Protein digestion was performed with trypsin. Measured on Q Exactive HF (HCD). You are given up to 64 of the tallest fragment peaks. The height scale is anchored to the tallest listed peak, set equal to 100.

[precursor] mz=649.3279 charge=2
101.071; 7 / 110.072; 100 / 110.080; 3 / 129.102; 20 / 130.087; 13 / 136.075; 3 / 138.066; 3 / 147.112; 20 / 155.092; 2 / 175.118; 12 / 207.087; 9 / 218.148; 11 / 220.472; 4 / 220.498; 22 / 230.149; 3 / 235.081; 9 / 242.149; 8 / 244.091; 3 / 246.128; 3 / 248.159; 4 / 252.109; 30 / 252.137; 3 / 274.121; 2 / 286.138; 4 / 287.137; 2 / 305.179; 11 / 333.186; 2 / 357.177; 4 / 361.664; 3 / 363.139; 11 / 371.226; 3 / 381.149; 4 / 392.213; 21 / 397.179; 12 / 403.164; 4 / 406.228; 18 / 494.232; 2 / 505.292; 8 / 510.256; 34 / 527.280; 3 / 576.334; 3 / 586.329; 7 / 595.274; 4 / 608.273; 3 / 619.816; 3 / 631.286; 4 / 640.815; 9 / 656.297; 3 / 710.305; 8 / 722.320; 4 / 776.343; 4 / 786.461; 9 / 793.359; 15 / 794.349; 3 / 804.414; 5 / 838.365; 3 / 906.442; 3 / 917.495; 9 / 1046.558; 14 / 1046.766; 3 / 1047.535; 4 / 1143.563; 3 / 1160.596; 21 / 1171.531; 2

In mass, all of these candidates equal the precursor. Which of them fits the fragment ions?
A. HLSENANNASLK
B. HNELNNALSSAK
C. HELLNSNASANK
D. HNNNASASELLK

B
For the b and y ions, the match counts are 2 for A, 19 for B, 2 for C and 4 for D.

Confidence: secure, 99%
Fragment matches: 147.112 = y1+ | 218.148 = y2+ | 305.179 = y3+ | 392.213 = y4+ | 505.292 = y5+ | 576.334 = y6+ | 804.414 = y8+ | 917.495 = y9+ | 1046.558 = y10+ | 1160.596 = y11+ | 252.109 = b2+ | 381.149 = b3+ | 494.232 = b4+ | 608.273 = b5+ | 722.320 = b6+ | 361.664 = b6++ | 793.359 = b7+ | 397.179 = b7++ | 906.442 = b8+ | 129.102 = y1-H2O+ | 130.087 = y1-NH3+ | 1143.563 = y11-NH3+ | 235.081 = b2-NH3+ | 363.139 = b3-H2O+ | 776.343 = b7-NH3+ | 640.815 = parent-NH3++ | 244.091 = internal NE | 357.177 = internal NEL | 110.072 = imm. H